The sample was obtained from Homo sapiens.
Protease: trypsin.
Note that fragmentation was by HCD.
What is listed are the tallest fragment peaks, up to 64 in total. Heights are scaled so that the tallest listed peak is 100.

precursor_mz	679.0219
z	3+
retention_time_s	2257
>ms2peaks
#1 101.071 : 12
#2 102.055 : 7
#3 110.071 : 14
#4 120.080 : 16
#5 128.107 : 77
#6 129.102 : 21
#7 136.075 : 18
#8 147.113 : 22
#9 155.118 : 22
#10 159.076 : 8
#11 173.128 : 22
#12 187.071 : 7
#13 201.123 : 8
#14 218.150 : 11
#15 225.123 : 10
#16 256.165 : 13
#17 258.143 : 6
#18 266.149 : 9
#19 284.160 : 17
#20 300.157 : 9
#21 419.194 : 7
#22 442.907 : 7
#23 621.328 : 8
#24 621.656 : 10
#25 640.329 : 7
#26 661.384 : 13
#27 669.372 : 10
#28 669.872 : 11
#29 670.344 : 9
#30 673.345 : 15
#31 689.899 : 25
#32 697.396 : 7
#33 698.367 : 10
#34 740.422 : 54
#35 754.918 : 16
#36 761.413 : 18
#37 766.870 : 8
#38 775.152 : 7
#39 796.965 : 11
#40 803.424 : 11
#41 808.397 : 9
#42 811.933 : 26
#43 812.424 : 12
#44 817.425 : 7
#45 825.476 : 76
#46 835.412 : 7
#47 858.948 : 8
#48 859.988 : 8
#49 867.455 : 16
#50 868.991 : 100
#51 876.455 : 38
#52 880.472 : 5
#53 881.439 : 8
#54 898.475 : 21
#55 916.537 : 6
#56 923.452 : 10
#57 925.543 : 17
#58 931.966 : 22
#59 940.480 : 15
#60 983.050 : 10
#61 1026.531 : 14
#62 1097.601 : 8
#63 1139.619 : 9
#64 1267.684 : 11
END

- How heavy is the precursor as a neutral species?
  That works out to 2034.044 Da: (m/z − 1.00728) × 3.

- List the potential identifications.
  (+42.01)-LQENLQQLQHSTNQLAK
Confidence: 0.99

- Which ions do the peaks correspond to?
  101.071  imm(Q)
102.055  imm(E)
110.071  imm(H)
128.107  a(1)
129.102  y(1)-H2O
147.113  y(1)
201.123  y(2)-NH3
218.150  y(2)
256.165  a(2)
266.149  b(2)-H2O
284.160  b(2)
640.329  b(5)
673.345  p-NH3^3+
698.367  y(12)^2+
754.918  y(13)^2+
761.413  y(7)
803.424  y(14)-NH3^2+
811.933  y(14)^2+
867.455  y(15)-H2O^2+
876.455  y(15)^2+
880.472  y(8)-H2O
881.439  y(8)-NH3
898.475  y(8)
931.966  y(16)-NH3^2+
940.480  y(16)^2+
1026.531  y(9)
1139.619  y(10)
1267.684  y(11)

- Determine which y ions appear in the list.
  y1, y2, y7, y8, y9, y10, y11, y12, y13, y14, y15 and y16.

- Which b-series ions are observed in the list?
  b2 and b5.

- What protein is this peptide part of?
  Syntaxin-12 (STX12, Q86Y82), residues 59 to 75.